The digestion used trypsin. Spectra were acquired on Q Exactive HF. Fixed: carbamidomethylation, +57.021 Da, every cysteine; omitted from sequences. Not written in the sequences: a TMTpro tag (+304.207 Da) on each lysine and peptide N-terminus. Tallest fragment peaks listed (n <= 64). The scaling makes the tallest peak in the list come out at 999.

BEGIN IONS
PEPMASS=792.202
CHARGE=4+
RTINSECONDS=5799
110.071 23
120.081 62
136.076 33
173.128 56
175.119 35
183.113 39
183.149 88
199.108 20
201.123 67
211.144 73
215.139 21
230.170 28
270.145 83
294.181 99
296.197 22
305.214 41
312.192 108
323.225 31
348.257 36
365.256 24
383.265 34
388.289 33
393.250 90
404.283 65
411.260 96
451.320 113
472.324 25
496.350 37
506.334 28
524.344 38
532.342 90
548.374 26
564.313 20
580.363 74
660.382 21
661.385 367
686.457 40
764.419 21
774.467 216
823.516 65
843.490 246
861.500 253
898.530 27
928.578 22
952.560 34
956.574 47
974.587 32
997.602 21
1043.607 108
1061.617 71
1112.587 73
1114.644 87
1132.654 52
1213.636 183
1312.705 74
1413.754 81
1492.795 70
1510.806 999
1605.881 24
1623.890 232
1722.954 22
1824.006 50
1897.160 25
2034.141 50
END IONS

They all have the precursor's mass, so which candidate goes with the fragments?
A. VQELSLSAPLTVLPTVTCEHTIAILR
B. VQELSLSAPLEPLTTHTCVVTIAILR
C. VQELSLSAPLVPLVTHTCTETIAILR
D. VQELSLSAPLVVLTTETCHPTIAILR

Pick A, VQELSLSAPLTVLPTVTCEHTIAILR. b and y ion matches: 22 for A, 13 for B, 13 for C and 13 for D.

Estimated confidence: secure
Explained peaks: 110.071 imm. H, 173.128 int. LS-CO, 175.119 y1, 183.113 int. LS-H2O, 183.149 int. PL-CO, 199.108 int. PT, 201.123 int. LS, 211.144 int. PL, 215.139 int. LT, 294.181 int. PLT-H2O, 305.214 cleaved tag, 312.192 int. PLT, 404.283 b1, 411.260 int. PLTV, 472.324 y4, 524.344 int. PLTVL, 532.342 b2, 661.385 b3, 686.457 y6, 774.467 b4, 823.516 y7, 843.490 b5-H2O, 861.500 b5, 952.560 y8, 956.574 b6-H2O, 974.587 b6, 1043.607 b7-H2O, 1061.617 b7, 1112.587 y9, 1114.644 b8-H2O, 1132.654 b8, 1213.636 y10, 1312.705 y11, 1413.754 y12, 1492.795 y13-H2O, 1510.806 y13, 1605.881 y14-H2O, 1623.890 y14, 1722.954 y15, 1824.006 y16, 2034.141 y18